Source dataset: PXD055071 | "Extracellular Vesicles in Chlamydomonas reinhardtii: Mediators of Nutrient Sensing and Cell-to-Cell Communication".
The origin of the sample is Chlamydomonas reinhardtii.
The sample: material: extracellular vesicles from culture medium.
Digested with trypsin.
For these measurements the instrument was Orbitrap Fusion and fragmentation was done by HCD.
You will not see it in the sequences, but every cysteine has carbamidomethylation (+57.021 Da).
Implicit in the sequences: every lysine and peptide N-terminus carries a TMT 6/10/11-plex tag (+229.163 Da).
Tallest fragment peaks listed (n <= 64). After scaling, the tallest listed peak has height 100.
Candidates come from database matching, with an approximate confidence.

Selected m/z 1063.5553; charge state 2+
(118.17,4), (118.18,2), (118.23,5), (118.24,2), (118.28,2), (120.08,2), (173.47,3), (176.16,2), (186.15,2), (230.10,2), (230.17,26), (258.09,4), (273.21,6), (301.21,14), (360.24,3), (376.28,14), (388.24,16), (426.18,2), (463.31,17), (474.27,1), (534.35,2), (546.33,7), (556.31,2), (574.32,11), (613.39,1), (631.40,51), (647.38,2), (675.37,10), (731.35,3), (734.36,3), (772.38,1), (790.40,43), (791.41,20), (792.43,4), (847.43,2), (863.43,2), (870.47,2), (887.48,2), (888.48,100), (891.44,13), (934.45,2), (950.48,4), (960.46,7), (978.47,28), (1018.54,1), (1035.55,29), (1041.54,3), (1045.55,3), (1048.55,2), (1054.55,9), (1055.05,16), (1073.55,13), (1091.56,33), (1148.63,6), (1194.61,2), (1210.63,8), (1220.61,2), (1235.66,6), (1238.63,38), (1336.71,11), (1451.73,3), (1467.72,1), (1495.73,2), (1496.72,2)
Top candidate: ASWTDTSLFPCPASK
Posterior probability: 0.99
Other contenders: none found
Formula: C90[13C]8H150N20[15N]2O28S
Precursor mass error: +1.9 ppm
Intensity explained: 88%
Backbone bonds with an ion: 13 of 14
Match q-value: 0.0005
Neutral mass: 2125.096 Da
Order not fixed by the main ion series: P10-C11
Fragment ions: 888.48 is y6; 631.40 is y4; 790.40 is b5; 1238.63 is b9; 1091.56 is b8; 1035.55 is y7; 978.47 is b7; 230.17 is tag ion; 463.31 is y2; 1055.05 is prec-NH3²⁺; 388.24 is b2; 301.21 is b1; 376.28 is y1; 891.44 is b6; 1073.55 is b8-H2O; 574.32 is b3; 1336.71 is y10; 675.37 is b4; 1054.55 is prec-H2O²⁺; 1210.63 is a9; 960.46 is b7-H2O; 546.33 is a3; 1235.66 is y9; 273.21 is a1; 1148.63 is y8; 950.48 is a7; 258.09 is int. PC; 360.24 is a2; 1451.73 is y11; 1220.61 is b9-H2O; 870.47 is y6-H2O; 426.18 is int. PCPA; 647.38 is a4; 120.08 is immonium F; 556.31 is b3-H2O; 534.35 is y3; 230.10 is int. PC-CO; 613.39 is y4-H2O; 772.38 is b5-H2O